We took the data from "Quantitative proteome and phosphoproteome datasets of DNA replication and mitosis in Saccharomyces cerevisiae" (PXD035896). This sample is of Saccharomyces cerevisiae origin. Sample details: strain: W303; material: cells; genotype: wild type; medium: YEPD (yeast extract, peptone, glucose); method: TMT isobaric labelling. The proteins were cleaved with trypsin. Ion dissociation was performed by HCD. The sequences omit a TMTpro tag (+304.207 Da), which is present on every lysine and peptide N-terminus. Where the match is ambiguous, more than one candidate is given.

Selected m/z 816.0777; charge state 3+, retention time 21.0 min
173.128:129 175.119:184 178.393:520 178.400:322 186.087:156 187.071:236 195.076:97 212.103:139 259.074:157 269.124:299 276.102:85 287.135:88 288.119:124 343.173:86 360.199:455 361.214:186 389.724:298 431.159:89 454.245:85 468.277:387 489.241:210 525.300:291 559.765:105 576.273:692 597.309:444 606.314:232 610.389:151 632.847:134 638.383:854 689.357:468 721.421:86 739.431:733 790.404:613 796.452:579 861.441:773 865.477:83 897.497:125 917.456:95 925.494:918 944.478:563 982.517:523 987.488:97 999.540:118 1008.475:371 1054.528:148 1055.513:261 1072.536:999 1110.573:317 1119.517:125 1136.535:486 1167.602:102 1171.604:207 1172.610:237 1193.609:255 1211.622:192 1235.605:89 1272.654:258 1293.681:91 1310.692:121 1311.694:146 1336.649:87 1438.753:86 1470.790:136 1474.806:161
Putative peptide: YGLTGEGQTVQM(ox)ATLSEGQR, 99%
Chemical formula: C96[13C]7H169N27[15N]2O37S
Theoretical neutral mass: 2445.2130 Da
Explained intensity: 77%
From protein: ABC transporter ATP-binding protein ARB1 (ARB1, P40024)
Protein positions: 502-521
Species: Saccharomyces cerevisiae
Precursor neutral mass: 2445.211 Da
Order taken from the database: G18-Q19
Peak annotations:
| m/z | ion |
|---|---|
| 175.119 | y1 |
| 360.199 | y3 |
| 489.241 | y4 |
| 576.273 | y5 |
| 689.357 | y6 |
| 790.404 | y7 |
| 861.441 | y8 |
| 1008.475 | y9 |
| 1136.535 | y10 |
| 1235.605 | y11 |
| 1336.649 | y12 |
| 468.277 | b1 |
| 525.300 | b2 |
| 638.383 | b3 |
| 739.431 | b4 |
| 796.452 | b5 |
| 925.494 | b6 |
| 982.517 | b7 |
| 1110.573 | b8 |
| 1211.622 | b9 |
| 1310.692 | b10 |
| 1438.753 | b11 |
| 343.173 | y3-NH3 |
| 944.478 | y9-CH4SO |
| 1072.536 | y10-CH4SO |
| 1119.517 | y10-NH3 |
| 559.765 | y10-H2O 2+ |
| 1171.604 | y11-CH4SO |
| 1272.654 | y12-CH4SO |
| 721.421 | b4-H2O |
| 1193.609 | b9-H2O |
| 610.389 | a3 |
| 897.497 | a6 |
| 186.087 | internal-GQ |
| 187.071 | internal-GE |
| 269.124 | internal-GQT-H2O |
| 276.102 | internal-QM(ox) |
| 287.135 | internal-GQT |
| 288.119 | internal-TGE |
| 1172.610 | y11-CH4SO 13C |
| 1311.694 | b10 13C |